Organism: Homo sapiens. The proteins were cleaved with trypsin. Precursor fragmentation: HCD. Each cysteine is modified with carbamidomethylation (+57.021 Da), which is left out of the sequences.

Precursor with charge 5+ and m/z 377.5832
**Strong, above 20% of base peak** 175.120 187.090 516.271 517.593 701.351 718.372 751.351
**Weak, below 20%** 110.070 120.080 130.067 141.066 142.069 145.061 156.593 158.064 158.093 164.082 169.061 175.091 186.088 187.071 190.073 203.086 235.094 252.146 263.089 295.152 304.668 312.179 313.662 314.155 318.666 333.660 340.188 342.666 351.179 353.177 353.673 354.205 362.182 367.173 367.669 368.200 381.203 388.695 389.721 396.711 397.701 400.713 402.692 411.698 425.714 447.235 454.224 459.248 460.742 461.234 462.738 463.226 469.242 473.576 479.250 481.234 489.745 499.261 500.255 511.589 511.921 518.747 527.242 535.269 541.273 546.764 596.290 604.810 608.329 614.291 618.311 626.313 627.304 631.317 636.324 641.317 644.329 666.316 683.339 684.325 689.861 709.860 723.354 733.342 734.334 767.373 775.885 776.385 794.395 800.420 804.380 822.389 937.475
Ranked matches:
#1 MMAN[+0.9840]GGIRDHVGQGFHR - 99%
Molecular formula: C78H122N28O23S2
Calculated mass: 1882.8679 Da
Cleavages seen: 13 of 16
From protein: Spermatogenesis-associated protein 20 (SPATA20, Q8TB22)
Protein positions: 303-319
Taxon: Homo sapiens
Observed mass: 1882.880 Da
Stretches of unproven order: G6-I7, R8-D9
Annotated peaks:
110.07: imm(H)
120.08: imm(F)
156.59: y2^2
158.09: y1-17
175.09: internal-MA-28
175.12: y1
186.09: internal-GQ
187.07: internal-AN[+0.9840]
203.09: internal-MA
235.09: a2
263.09: b2
295.15: y2-17
312.18: y2
314.16: y5-17^2
342.67: y6-17^2
351.18: y6^2
400.71: y7^2
459.25: y3
469.24: y8^2
479.25: y13^3
516.27: y4
517.59: y14^3
541.27: y15^3
596.29: y10-17^2
604.81: y10^2
627.30: y5-17
644.33: y5
684.33: y6-17
689.86: y12^2
701.35: y6
709.86: y13-17^2
718.37: y13^2
767.37: y14-17^2
775.89: y14^2
776.39: y14^2+i
800.42: y7
937.48: y8